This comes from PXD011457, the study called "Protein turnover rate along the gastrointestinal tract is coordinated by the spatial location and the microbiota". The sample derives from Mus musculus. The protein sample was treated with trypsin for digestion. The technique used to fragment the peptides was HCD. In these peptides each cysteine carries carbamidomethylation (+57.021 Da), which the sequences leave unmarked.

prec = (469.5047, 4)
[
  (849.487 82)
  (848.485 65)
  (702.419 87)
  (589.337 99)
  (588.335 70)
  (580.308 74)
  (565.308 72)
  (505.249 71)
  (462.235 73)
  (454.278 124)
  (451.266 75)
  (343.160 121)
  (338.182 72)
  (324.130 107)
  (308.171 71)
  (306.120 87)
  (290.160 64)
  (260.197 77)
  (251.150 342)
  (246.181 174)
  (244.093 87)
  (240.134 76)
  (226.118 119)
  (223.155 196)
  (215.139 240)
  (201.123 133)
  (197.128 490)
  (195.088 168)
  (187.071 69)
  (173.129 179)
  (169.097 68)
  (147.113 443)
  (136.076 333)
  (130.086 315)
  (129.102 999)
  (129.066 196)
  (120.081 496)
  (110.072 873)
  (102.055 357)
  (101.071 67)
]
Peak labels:
101.071 → immonium Q
102.055 → immonium E
110.072 → immonium H
129.102 → y1-H2O+
130.086 → y1-NH3+
147.113 → y1+
223.155 → a2+
251.150 → b2+
260.197 → y2+
306.120 → internal EGH-H2O
308.171 → internal GHI
324.130 → internal EGH
338.182 → b3+
451.266 → b4+
454.278 → y4+
565.308 → y5-H2O+
580.308 → b5+
Putative peptide: HLSLEQKVEDLEGHIK, probability 0.90
Monoisotopic mass: 1873.9898 Da
Error: -0.0 ppm
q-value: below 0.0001